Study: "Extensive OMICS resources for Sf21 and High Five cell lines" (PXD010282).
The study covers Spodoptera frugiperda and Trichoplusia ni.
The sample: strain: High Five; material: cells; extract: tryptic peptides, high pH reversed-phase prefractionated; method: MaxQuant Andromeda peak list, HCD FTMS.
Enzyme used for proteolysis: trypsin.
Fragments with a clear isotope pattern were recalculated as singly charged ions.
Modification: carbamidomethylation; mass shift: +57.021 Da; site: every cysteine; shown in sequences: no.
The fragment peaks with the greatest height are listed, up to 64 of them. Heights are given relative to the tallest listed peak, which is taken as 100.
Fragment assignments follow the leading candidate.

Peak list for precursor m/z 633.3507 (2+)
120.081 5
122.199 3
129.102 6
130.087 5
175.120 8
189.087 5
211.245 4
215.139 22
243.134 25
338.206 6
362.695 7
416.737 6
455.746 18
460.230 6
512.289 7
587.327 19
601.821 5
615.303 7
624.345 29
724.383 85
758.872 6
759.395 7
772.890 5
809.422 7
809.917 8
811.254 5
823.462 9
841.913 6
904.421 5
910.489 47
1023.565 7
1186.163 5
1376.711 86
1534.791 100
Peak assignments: 175.120 y(1) | 587.327 y(5) | 724.383 y(6) | 362.695 y(6)^2 | 823.462 y(7) | 910.489 y(8) | 455.746 y(8)^2 | 1023.565 y(9) | 512.289 y(9)^2 | 243.134 b(2) | 338.206 b(3)-H2O | 215.139 a(2) | 624.345 parent-H2O^2
Hits:
#1 ELLSVHNIGQR	99%
Mods: none; Calculated mass: 1264.6888 Da; Precursor mass error: -1.5 ppm; Matched intensity: 50%; Cleavages seen: 6 of 10; Order taken from the database: E1-L2, N7-Q10